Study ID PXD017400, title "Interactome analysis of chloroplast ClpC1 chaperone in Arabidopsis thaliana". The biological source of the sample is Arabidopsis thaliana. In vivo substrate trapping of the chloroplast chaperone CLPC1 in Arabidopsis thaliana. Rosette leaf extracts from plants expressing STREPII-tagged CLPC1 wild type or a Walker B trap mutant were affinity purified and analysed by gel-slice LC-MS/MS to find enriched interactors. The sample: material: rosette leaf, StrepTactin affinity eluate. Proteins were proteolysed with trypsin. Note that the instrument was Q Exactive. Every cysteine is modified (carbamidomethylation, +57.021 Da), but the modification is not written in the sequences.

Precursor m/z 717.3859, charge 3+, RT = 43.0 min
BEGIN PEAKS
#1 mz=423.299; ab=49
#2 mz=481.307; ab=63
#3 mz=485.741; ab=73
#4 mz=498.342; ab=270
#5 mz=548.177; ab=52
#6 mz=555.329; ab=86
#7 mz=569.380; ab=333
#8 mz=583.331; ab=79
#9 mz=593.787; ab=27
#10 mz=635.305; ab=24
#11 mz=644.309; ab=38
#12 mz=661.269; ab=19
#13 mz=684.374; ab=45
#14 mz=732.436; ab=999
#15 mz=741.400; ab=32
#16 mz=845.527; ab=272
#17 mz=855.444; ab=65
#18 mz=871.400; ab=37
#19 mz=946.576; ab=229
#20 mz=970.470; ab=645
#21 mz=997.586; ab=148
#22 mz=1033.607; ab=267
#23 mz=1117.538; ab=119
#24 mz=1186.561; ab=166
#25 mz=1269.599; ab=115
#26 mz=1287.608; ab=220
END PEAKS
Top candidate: VPIICTGNDFSTLYAPLIR - confident
Elemental formula: C98H156N24O28S | Theoretical neutral mass: 2149.1242 Da | Precursor mass error: +5.4 ppm | Share of listed intensity explained: 62% | Backbone bonds with an ion: 11 of 18 | Order not shown by the fragments: V1-I4, L13-Y14, P16-R19
Assigned peaks:
| m/z | ion |
|---|---|
| 970.47 | b9 |
| 569.38 | y5 |
| 845.53 | y7 |
| 498.34 | y4 |
| 1033.61 | y9 |
| 946.58 | y8 |
| 1287.61 | b12-18 |
| 1186.56 | b11-18 |
| 1117.54 | b10 |
| 583.33 | b5 |
| 855.44 | b8 |
| 423.30 | b4 |
| 684.37 | b6 |
| 741.40 | b7 |